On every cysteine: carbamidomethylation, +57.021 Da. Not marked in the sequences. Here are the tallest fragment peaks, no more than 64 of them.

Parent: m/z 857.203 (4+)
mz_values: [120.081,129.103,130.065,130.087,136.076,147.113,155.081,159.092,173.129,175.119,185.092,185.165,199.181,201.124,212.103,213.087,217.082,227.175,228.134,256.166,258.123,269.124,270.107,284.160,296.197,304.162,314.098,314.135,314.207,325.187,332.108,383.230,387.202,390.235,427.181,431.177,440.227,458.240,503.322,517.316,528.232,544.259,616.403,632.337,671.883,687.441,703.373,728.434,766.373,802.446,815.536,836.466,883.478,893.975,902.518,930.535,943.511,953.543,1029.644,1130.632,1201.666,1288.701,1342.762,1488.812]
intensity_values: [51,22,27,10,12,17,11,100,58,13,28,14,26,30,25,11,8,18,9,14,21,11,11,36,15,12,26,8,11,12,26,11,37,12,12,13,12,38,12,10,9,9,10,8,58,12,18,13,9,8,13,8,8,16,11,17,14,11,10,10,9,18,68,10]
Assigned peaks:
147.113  y1+ +K
390.235  y4+ +GSV
503.322  y5+ +L
616.403  y6+ +L
687.441  y7+ +A
815.536  y8+ +K
1029.644  y10+ +VD
1342.762  y13+ +PSE
671.883  y13++
728.434  y14++ +L
836.466  y16++ +DT
893.975  y17++ +D
943.511  y18++ +V
201.124  b2+ +SI
387.202  b3+ +W
458.240  b4+ +A
129.103  y1-H2O+
130.087  y1-NH3+
440.227  b4-H2O+
173.129  a2+
155.081  internal GP
185.092  internal PS
199.181  internal IL-CO
212.103  internal PN
213.087  internal PD
217.082  internal DT
227.175  internal IL
228.134  internal NI
258.123  internal WA
269.124  internal GPN
270.107  internal GPD
314.098  internal DDT-H2O
314.135  internal PSE
325.187  internal PNI
332.108  internal DDT
431.177  internal VDDT
528.232  internal PSEVD
120.081  F immonium
159.092  W immonium
Putative peptide: SIWAFGPDATGPNILVDDTLPSEVDKALLGSVK (confidence 0.90)
PTMs: none; Formula: C155H245N37O50; Bonds covered: 15 of 32; Protein: 116 kDa U5 small nuclear ribonucleoprotein component (EFTUD2, Q15029); Taxon: Homo sapiens; Precursor neutral mass: 3424.783 Da

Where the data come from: Sample source (organism): Homo sapiens. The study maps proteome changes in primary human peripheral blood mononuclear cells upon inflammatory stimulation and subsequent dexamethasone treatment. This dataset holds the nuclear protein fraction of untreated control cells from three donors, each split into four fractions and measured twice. Sample details: material: peripheral blood mononuclear cells; treatment: untreated control; extract: nuclear proteins; method: Q Exactive LC-MS/MS. For digestion, trypsin was used. Fragmentation method: HCD.